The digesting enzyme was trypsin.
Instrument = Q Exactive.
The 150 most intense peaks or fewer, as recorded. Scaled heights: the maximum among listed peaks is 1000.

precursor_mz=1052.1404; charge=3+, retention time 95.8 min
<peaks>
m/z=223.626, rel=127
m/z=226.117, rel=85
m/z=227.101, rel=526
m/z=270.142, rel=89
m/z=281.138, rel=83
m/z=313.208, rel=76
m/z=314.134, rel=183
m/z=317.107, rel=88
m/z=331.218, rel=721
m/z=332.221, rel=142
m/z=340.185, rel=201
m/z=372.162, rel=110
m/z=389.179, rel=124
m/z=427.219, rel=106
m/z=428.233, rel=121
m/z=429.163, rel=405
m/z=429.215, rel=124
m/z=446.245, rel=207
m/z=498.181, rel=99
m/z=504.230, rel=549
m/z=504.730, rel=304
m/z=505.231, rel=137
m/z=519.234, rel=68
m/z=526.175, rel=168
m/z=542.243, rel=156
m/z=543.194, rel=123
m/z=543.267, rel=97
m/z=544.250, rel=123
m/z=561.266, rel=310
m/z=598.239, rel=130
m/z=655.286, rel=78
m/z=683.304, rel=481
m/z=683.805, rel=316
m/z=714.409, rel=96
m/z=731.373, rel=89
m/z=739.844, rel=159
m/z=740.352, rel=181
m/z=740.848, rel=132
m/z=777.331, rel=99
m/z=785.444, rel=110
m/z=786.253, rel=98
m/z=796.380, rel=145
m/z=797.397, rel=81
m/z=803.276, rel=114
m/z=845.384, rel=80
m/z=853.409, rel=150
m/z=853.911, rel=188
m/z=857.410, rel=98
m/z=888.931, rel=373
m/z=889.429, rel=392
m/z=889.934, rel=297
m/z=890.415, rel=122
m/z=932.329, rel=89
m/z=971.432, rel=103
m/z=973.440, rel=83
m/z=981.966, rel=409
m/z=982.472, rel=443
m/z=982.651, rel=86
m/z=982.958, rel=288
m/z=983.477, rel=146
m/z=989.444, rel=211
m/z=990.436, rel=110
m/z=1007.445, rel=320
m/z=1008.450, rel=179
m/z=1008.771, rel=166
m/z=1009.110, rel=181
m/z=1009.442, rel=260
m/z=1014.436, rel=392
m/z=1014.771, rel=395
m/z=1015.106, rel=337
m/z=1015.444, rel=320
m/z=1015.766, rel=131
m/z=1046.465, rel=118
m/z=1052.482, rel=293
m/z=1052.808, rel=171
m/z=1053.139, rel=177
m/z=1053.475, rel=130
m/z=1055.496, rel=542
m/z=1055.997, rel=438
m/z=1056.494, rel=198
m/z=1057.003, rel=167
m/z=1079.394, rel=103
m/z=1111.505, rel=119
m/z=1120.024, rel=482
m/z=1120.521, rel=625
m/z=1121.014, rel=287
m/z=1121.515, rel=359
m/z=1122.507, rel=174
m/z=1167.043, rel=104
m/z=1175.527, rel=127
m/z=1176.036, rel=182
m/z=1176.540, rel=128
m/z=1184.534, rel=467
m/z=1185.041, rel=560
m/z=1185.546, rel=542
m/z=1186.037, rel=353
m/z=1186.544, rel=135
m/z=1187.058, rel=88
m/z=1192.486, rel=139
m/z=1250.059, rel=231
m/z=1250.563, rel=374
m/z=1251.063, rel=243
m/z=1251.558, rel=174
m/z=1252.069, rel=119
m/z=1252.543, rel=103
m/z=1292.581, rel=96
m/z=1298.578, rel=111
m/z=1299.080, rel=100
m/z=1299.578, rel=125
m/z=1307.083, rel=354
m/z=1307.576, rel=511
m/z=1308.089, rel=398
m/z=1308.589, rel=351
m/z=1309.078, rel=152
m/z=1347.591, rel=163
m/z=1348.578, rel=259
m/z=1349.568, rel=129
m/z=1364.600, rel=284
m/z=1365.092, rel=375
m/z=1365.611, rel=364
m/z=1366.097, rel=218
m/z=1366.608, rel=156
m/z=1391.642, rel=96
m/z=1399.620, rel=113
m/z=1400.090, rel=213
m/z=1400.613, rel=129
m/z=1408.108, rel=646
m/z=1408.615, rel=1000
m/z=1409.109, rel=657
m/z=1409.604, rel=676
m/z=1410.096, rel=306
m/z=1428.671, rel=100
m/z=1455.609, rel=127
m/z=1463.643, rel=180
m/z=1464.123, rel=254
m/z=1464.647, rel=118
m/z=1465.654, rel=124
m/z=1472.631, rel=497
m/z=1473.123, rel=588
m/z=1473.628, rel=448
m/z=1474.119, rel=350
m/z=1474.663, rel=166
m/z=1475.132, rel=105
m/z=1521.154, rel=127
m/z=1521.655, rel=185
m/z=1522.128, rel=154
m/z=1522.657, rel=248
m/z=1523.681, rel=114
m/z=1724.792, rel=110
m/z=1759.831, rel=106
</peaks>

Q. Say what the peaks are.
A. y2 331.218, y3 446.245, y3²⁺ 223.626, y4 561.266, y4²⁺ 281.138, y6 777.331, y6²⁺ 389.179, y8 1007.445, y8²⁺ 504.230, y12 1365.611, y12²⁺ 683.304, y13²⁺ 739.844, y14²⁺ 796.380, y15²⁺ 853.409, y16²⁺ 888.931, y17²⁺ 981.966, y18²⁺ 1055.496, y19²⁺ 1120.024, y20²⁺ 1184.534, y21²⁺ 1250.059, y22²⁺ 1307.083, y23²⁺ 1364.600, y24²⁺ 1408.108, y25²⁺ 1472.631, y26²⁺ 1521.154, y26³⁺ 1014.436, b3 340.185, b4 427.219, b5 542.243, b10 1192.486, y2-H2O 313.208, y3-H2O 428.233, y3-NH3 429.215, y4-H2O 543.267, y4-NH3 544.250, y8-H2O 989.444, y12-H2O 1347.591, y12-NH3 1348.578, y16-NH3 1759.831, y17-NH3²⁺ 973.440, y19-NH3²⁺ 1111.505, y20-H2O²⁺ 1175.527, y22-NH3²⁺ 1298.578, y24-NH3²⁺ 1399.620, y25-H2O²⁺ 1463.643, y25-NH3²⁺ 1464.123, p-NH3³⁺ 1046.465, int. PE 227.101, int. PES 314.134, int. SDN 317.107, int. WAN 372.162, int. PESD 429.163, int. FWAN 519.234, y2 isotope 332.221, y8²⁺ isotope 504.730, y8²⁺ 2nd isotope 505.231, y12²⁺ isotope 683.805, y13²⁺ isotope 740.352, y13²⁺ 2nd isotope 740.848, y15²⁺ isotope 853.911, y16²⁺ isotope 889.429, y16²⁺ 2nd isotope 889.934, y17²⁺ isotope 982.472, y8 isotope 1008.450, y26³⁺ isotope 1014.771, y26³⁺ 2nd isotope 1015.106, y26³⁺ 3rd isotope 1015.444, y18²⁺ isotope 1055.997, y18²⁺ 2nd isotope 1056.494, y18²⁺ 3rd isotope 1057.003, y19²⁺ isotope 1120.521, y19²⁺ 2nd isotope 1121.014, y19²⁺ 3rd isotope 1121.515, y20-H2O²⁺ isotope 1176.036, y20-H2O²⁺ 2nd isotope 1176.540, y20²⁺ isotope 1185.041, y20²⁺ 2nd isotope 1185.546, y21²⁺ isotope 1250.563, y21²⁺ 2nd isotope 1251.063, y21²⁺ 3rd isotope 1251.558, y22-NH3²⁺ isotope 1299.080, y22-NH3²⁺ 2nd isotope 1299.578, y22²⁺ isotope 1307.576, y22²⁺ 2nd isotope 1308.089, y22²⁺ 3rd isotope 1308.589, y23²⁺ isotope 1365.092, y12 isotope 1366.608, y24²⁺ isotope 1408.615, y24²⁺ 2nd isotope 1409.109, y24²⁺ 3rd isotope 1409.604, y25²⁺ isotope 1473.123, y25²⁺ 2nd isotope 1473.628, y25²⁺ 3rd isotope 1474.119, y26²⁺ isotope 1521.655

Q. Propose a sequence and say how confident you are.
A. LPESDNMEEFWANLIGSVDMVTDDDRR, 99%